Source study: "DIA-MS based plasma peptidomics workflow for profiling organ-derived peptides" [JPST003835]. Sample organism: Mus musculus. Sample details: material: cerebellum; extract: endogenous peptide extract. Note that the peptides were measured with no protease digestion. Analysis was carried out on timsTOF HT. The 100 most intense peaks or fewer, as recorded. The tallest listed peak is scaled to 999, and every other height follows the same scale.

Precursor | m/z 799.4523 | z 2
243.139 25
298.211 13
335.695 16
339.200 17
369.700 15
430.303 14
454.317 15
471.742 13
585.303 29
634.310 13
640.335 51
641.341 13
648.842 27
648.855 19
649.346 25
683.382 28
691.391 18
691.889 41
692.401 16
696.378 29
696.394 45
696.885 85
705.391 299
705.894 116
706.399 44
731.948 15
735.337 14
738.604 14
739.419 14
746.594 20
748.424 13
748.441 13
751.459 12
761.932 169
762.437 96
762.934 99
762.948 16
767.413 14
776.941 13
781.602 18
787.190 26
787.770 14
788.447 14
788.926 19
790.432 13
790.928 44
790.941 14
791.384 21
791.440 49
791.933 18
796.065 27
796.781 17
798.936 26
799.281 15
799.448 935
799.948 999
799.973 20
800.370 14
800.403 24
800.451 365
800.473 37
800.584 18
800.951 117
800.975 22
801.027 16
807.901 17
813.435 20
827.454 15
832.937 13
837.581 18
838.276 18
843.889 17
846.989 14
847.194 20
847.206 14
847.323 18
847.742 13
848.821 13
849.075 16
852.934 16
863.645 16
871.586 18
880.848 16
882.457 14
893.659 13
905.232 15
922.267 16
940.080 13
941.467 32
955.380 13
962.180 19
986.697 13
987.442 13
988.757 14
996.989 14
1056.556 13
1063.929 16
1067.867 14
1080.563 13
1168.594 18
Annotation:
m/z 430.30: y4
m/z 298.21: b3 +LAI
m/z 454.32: b4 +R
m/z 683.38: b6 +ND
m/z 941.47: b8 +EE
m/z 1168.59: b10 +LN
m/z 648.86: b11++ +K
m/z 705.39: b12++ +L
m/z 761.93: b13++ +L
m/z 640.34: b11-NH3++
m/z 696.38: b12-H2O++
m/z 696.89: b12-NH3++
m/z 790.94: parent-NH3++
m/z 799.45: parent++
m/z 705.89: b12++ isotope
m/z 706.40: b12++ 2nd isotope
m/z 762.44: b13++ isotope
m/z 762.93: b13++ 2nd isotope
m/z 799.95: parent++ isotope
Rank 1: LAIRNDEELNKLLG (high)
Mods: none | Calculated monoisotopic mass: 1596.8835 Da | Intensity explained: 61% | Cleavages seen: 8 of 13 | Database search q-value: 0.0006 | Neutral mass: 1596.890 Da | Residues whose order the peaks leave open: L1-I3, N5-D6, L9-N10